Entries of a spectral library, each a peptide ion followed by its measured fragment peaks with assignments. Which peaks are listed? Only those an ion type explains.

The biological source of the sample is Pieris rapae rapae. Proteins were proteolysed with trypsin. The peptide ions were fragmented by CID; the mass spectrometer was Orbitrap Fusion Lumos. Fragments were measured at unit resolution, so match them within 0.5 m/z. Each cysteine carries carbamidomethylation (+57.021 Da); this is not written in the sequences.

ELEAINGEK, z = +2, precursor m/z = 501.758
225.1 9 b2-H2O
243.2 7 b2
333.1 16 y3
354.1 24 b3-H2O
355.0 5 b3-H2O M+1
425.1 56 b4-H2O
426.1 15 b4-H2O M+1
430.1 9 y4-NH3
431.0 3 y4-NH3 M+1
443.0 3 b4
447.1 100 y4
448.1 24 y4 M+1
492.6 95 precursor-H2O++
538.2 63 b5-H2O
539.2 18 b5-H2O M+1
543.2 4 y5-NH3
560.1 49 y5
561.1 12 y5 M+1
631.2 37 y6
632.2 11 y6 M+1
652.2 7 b6-H2O
760.2 21 y7
761.2 5 y7 M+1
Confidence in the match: 99%